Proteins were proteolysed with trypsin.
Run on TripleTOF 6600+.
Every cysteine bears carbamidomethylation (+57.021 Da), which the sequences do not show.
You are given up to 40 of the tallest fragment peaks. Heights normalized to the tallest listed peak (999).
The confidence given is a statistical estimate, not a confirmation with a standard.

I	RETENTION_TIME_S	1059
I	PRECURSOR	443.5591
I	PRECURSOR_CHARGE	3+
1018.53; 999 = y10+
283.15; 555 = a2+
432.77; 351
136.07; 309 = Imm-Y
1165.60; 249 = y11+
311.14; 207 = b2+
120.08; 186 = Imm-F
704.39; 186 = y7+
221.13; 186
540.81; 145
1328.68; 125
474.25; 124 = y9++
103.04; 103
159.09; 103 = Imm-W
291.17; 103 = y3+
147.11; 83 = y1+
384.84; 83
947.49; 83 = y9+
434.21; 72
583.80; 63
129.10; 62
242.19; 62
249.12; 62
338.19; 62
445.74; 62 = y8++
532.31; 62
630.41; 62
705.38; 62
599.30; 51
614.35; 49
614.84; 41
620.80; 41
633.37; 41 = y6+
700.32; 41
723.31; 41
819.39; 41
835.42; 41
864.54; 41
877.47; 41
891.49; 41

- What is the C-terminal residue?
  K, that is, lysine.

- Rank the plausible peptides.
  {"YFAGWADKVSGK": "very strong, 99%"}

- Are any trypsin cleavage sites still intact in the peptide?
  Cleavage was missed after K8, for a total of 1.

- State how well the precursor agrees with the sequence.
  m/z (calc) = 443.5593; error = -0.5 ppm.